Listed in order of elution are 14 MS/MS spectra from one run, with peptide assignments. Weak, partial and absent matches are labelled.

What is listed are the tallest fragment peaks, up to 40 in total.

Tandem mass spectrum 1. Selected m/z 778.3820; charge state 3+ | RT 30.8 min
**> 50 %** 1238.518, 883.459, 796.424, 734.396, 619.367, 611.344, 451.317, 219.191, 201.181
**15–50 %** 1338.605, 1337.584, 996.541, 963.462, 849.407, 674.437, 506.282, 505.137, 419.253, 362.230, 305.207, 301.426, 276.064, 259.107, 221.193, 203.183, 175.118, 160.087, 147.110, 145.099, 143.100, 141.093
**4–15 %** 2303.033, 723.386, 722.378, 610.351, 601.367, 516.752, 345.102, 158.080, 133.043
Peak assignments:
y1 +K(itraq8) 451.317
y2 +C(cam) 611.344
y4 +GQ 796.424
y5 +S 883.459
y6 +L 996.541
b1 +(itraq8)-G 362.230
b2 +G 419.253
b3 +S 506.282
b4 +L 619.367
b5 +D 734.396
b7 +N(deam)N 963.462
b9 +C(cam)D 1238.518
b10 +V 1337.584
y3-NH3 722.378
int C(cam)D 276.064
int DN(deam)N 345.102
imm(C(cam)) 133.043
Peptide candidates:
* (itraq8)-GGSLDN(deam)NC(cam)DVLSGQC(cam)K(itraq8): fairly confident
* (itraq8)-GGSLDNN(deam)C(cam)DVLSGQC(cam)K(itraq8): doubtful

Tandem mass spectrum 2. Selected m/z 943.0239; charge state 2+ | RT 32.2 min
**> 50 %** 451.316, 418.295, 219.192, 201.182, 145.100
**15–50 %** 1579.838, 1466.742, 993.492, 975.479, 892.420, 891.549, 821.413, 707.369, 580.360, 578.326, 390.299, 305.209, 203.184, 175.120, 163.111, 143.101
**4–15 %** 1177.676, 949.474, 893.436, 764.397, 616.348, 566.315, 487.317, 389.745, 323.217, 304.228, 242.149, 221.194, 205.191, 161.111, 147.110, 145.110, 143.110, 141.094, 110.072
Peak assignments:
y1 +K(itraq8) 451.316
y2 +E 580.360
y5 +PTI 891.549
y9 1177.676
y11 +C(cam)E 1466.742
b1 +(itraq8)-I 418.295
b2 +C(cam) 578.326
b3 +E 707.369
b4 +G 764.397
b5 +G 821.413
b7 +AT 993.492
b7-H2O 975.479
a1 390.299
tag ion 305.209
Peptide candidates:
* (itraq8)-IC(cam)EGGATPTIEK(itraq8) selected as M+1: confident

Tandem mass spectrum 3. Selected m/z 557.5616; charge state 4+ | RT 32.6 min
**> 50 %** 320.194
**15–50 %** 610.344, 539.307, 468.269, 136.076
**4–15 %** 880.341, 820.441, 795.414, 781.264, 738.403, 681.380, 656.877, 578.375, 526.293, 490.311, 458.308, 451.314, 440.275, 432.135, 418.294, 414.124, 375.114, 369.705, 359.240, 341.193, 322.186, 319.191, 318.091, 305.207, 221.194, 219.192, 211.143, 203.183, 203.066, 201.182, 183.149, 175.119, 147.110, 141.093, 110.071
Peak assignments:
y1 +R 175.119
y3 +AI 359.240
y4 +V 458.308
b3^2 +(itraq8)-K(itraq8)NQ 490.311
b6^2 +FAN(deam) 656.877
Peptide candidates:
* (itraq8)-K(itraq8)NQFAN(deam)AADEAVAIR: leaning

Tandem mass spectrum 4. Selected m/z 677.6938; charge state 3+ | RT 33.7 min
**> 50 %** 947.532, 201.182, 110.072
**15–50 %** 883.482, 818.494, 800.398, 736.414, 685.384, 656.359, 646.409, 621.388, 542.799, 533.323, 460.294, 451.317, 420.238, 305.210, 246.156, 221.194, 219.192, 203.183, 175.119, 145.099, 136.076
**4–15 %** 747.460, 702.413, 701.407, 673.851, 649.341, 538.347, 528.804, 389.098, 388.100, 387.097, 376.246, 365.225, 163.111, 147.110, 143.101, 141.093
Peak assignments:
y1 +K(itraq8) 451.317
y3 +SM(ox) 685.384
b1 +(itraq8)-D 420.238
b2 +I 533.323
b3 +I 646.409
b4 +T 747.460
b5 +A 818.494
b6 +E 947.532
b7^2 +H 542.799
b9^2 +FN(deam) 673.851
y3-CH4SO 621.388
y4-CH4SO 736.414
y5-CH4SO 883.482
precursor-CH4SO^3 656.359
imm(H) 110.072
tag ion 305.210
Peptide candidates:
* (itraq8)-DIITAEHFN(deam)SM(ox)K(itraq8): confident

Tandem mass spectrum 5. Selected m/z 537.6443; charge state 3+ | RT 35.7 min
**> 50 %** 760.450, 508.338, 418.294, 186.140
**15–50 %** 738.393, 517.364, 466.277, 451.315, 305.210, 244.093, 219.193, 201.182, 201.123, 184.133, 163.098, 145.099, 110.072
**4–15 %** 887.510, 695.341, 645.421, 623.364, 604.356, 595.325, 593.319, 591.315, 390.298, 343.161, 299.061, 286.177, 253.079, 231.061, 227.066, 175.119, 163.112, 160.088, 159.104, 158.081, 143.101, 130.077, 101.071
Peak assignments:
y1 +K(itraq8) 451.315
y2 +G 508.338
y3 +D 623.364
y4 +N(deam) 738.393
b1 +(itraq8)-L 418.294
b2 +V 517.364
b3 +Q 645.421
b4 +D 760.450
a1 390.298
int VQD 343.161
imm(Q) 101.071
tag ion 305.210
Peptide candidates:
* (itraq8)-LVQDLN(deam)DGK(itraq8): confident

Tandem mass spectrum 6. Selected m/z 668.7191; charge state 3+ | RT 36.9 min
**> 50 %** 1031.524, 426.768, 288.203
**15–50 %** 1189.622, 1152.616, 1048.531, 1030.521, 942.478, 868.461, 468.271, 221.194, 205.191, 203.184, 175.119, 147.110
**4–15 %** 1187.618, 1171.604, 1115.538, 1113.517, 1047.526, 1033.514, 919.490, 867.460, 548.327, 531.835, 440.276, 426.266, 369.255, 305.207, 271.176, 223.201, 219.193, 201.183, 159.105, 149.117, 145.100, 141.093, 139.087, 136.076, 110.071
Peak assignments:
y1 +R 175.119
y9 942.478
y11 +PL 1152.616
b1^2 +(itraq8)-K(itraq8) 369.255
b2^2 +D 426.768
b4^2 +PL 531.835
Peptide candidates:
* (itraq8)-K(itraq8)DPLPAGAWEGVR: tentative

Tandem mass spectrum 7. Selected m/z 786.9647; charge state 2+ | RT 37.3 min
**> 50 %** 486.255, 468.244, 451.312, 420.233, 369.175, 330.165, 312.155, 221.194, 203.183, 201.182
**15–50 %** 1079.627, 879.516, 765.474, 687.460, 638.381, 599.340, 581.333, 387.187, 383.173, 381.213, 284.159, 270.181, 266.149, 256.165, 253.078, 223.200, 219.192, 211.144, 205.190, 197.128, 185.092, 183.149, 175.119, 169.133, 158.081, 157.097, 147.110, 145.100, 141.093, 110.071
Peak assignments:
y1 +K(itraq8) 451.312
y4 +SNI 765.474
y5 +N 879.516
y7 +SL 1079.627
y9^2 +PV 638.381
b2 +LP 211.144
b6 581.333
a2 183.149
a3 270.181
int SPV-H2O 266.149
int SPV 284.159
int PSPV 381.213
int PSPVS 468.244
Peptide candidates:
* LPSPVSLNSNIK(itraq8): confident

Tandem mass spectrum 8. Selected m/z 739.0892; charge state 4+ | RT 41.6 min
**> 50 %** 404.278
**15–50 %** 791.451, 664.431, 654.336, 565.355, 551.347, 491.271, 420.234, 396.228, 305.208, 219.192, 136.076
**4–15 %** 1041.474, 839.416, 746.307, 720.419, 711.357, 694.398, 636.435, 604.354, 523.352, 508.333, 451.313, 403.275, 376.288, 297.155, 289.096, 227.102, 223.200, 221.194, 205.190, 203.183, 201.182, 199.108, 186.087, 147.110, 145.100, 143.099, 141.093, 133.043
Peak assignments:
y1 +K(itraq8) 451.313
y2 +G 508.333
y3 +G 565.355
y4 +E 694.398
y5 +P 791.451
y5^2 396.228
b1 +(itraq8)-D 420.234
b2 +A 491.271
b3 +Y 654.336
b4 +G 711.357
b5 +Q 839.416
int C(cam)AG 289.096
imm(C(cam)) 133.043
imm(Y) 136.076
tag ion 305.208
Peptide candidates:
* (itraq8)-DAYGQN(deam)DIDDSMIC(cam)AGMPEGGK(itraq8): leaning
* (itraq8)-DAYGQNDIDDSMIC(cam)AGMPEGGK(itraq8) selected as M+1: doubtful

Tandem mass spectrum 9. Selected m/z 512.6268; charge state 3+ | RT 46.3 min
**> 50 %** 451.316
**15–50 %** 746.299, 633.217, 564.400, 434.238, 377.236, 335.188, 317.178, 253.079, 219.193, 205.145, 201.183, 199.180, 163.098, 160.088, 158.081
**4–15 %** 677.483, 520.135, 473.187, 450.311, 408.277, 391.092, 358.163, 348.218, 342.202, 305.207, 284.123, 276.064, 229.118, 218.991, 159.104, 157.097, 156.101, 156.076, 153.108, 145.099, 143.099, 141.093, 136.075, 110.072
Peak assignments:
y1 +K(itraq8) 451.316
y2 +I 564.400
y3 +L 677.483
b5 633.217
b6 +L 746.299
int C(cam)DD 391.092
int DDEL 473.187
int C(cam)DDE 520.135
Peptide candidates:
* IC(cam)DDELILIK(itraq8): confident

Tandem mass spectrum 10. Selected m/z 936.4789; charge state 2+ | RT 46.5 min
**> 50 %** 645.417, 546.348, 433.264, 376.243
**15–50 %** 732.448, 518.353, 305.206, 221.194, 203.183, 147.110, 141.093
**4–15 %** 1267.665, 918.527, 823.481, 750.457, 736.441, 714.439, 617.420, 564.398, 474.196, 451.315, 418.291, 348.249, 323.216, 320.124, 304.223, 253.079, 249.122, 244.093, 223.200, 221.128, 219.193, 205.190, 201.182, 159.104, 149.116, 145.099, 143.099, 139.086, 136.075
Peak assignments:
y1 +K(itraq8) 451.315
y2 +L 564.398
y4 +GD 736.441
y5 +S 823.481
y9 1267.665
b2 +TF 249.122
b5-H2O 474.196
a2 221.128
Peptide candidates:
* TFGDAIDSELSGDLK(itraq8): fairly confident

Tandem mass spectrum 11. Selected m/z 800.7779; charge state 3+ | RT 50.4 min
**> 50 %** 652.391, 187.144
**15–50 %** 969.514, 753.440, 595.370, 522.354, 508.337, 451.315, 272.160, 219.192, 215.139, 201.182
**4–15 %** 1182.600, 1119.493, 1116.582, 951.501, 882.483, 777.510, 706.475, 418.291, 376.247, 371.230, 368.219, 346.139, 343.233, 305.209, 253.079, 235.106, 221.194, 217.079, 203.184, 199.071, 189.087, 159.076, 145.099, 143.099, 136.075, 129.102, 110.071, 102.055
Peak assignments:
y1 +K(itraq8) 451.315
y2 +A 522.354
y4 +AI 706.475
y5 +A 777.510
b1 +(itraq8)-A 376.247
b8 1182.600
tag ion 305.209
Peptide candidates:
* (itraq8)-AFLDTSN(deam)QIGGDVAAIAK(itraq8): tentative
* (itraq8)-AFLDTSNQ(deam)IGGDVAAIAK(itraq8): doubtful

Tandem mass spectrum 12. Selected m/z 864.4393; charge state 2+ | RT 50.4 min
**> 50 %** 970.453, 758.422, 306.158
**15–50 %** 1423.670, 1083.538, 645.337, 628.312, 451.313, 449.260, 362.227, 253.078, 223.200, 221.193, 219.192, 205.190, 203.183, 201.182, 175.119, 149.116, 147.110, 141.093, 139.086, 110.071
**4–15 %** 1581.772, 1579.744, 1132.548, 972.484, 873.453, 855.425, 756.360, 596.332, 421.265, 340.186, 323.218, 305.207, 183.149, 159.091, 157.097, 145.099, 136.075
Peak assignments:
y1 +R 175.119
y2 +M 306.158
y5 +PLE 645.337
y6 +I 758.422
y7 +D 873.453
y9 +C(cam)V 1132.548
b2 +(itraq8)-GS 449.260
b3 +F 596.332
b4 +C(cam) 756.360
b5 +V 855.425
b6 +D 970.453
b7 +I 1083.538
y5-NH3 628.312
a2 421.265
int PLE 340.186
Peptide candidates:
* (itraq8)-GSFC(cam)VDIPLEMR: confident

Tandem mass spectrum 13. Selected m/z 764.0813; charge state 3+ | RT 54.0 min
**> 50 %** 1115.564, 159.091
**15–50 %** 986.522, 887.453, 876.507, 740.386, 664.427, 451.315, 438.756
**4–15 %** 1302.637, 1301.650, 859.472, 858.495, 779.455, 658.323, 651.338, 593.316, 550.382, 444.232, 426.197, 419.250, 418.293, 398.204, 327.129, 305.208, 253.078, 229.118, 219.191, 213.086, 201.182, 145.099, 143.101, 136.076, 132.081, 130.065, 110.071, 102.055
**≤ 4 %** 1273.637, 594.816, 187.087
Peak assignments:
y1 +K(itraq8) 451.315
y2 +V 550.382
y3 +N 664.427
y4 +N(deam) 779.455
y5 +P 876.507
y5^2 438.756
b1 +(itraq8)-N 419.250
b3 +SS 593.316
b4 +F 740.386
b5 +F 887.453
b6 +V 986.522
b7 +E 1115.564
b8 +W 1301.650
y5-NH3 859.472
int PN(deam) 213.086
int VE 229.118
int PN(deam)N 327.129
int PN(deam)NV 426.197
imm(E) 102.055
imm(W) 159.091
Peptide candidates:
* (itraq8)-NSSFFVEWIPN(deam)NVK(itraq8): confident

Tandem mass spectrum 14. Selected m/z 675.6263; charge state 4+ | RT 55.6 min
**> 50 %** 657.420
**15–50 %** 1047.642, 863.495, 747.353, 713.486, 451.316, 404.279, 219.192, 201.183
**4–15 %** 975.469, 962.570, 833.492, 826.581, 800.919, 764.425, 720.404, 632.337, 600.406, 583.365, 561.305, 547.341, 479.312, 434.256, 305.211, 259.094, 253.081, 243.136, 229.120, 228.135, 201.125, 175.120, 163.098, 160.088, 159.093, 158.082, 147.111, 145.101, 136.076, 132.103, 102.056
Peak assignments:
y1 +R 175.120
y5 561.305
y6 +A 632.337
y7 +N(deam) 747.353
y9 +EV 975.469
b1 +(itraq8)-V 404.279
b3 +PV 600.406
b4 +I 713.486
b5 +I 826.581
imm(E) 102.056
tag ion 305.211
Peptide candidates:
* (itraq8)-VPVIIVQVSEQEVEVN(deam)AGETVR: fairly confident

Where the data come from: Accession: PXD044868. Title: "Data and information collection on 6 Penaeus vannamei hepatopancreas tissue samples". The sample is from Penaeus vannamei. Hepatopancreas protein extraction, iTRAQ labelling of pooled subgroups (3 per group), LC-MS/MS on a Q Exactive HF. Sample conditions: material: hepatopancreas; treatment: white spot syndrome virus infection; time: 12 h post infection. Peptides were produced with trypsin as the protease. Instrument | Q Exactive HF.